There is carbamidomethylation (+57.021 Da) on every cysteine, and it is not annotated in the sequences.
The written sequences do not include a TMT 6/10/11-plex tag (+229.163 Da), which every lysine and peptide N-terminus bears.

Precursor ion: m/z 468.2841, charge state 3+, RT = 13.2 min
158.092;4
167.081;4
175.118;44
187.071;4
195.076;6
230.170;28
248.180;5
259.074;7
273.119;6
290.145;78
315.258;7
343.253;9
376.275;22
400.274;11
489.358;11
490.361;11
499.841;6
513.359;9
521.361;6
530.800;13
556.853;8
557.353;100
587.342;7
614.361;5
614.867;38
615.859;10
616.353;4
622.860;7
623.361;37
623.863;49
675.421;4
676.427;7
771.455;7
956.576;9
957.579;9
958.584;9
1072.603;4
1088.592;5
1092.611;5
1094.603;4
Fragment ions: 158.092 [y(1)-NH3]; 175.118 [y(1)]; 230.170 [whole tag]; 273.119 [y(2)-NH3]; 290.145 [y(2)]; 315.258 [a(1)]; 343.253 [b(1)]; 400.274 [b(2)]; 499.841 [b(5)++]; 513.359 [b(3)]; 530.800 [y(7)++]; 557.353 [b(6)++]; 614.867 [b(7)++]
ID: IGLQKDDR
ID confidence: very high
Mods: only the fixed ones | Theoretical neutral mass: 1401.8346 Da | Mass error: -2.9 ppm | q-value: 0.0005 | From protein: AMP-dependent synthetase/ligase domain-containing protein (CTHT_0030170, G0S3P9)

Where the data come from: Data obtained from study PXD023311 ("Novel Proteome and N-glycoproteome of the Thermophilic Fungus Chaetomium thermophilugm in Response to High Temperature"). Origin (species): Thermochaetoides thermophila. Sample conditions: strain: CGMCC 3.17990; material: mycelium; medium: CCM medium; time: 3 days growth; temperature: 30, 50 and 55 °C mixed in one TMT set; fraction: 8. Enzyme: trypsin. The instrument was Q Exactive Plus, and the fragmentation method was HCD.